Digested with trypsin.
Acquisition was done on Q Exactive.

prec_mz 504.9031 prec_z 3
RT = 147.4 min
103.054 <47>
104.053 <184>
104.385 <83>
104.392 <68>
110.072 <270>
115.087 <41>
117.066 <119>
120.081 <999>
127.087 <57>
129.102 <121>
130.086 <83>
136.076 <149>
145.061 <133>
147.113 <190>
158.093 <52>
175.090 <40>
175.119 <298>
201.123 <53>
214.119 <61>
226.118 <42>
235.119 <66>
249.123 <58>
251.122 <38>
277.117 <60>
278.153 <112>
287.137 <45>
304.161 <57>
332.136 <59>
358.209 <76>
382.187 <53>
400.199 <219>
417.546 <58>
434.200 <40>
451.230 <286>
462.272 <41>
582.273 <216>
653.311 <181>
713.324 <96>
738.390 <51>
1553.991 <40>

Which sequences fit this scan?
1. YVHPDTFAMFER 99%

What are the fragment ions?
Imm-M = 104.053 | Imm-H = 110.072 | Imm-F = 120.081 | Imm-Y = 136.076 | y1-NH3 = 158.093 | y1 = 175.119 | y3^2 = 226.118 | HP internal = 235.119 | TF internal = 249.123 | FE internal = 277.117 | y2-NH3 = 287.137 | y2 = 304.161 | b3-H2O = 382.187 | b3 = 400.199 | y3-NH3 = 434.200 | y3 = 451.230 | y4 = 582.273 | y5 = 653.311 | b6 = 713.324

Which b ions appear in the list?
b3 and b6.

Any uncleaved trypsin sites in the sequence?
The peptide contains none.

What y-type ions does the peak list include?
y1, y2, y3, y4 and y5.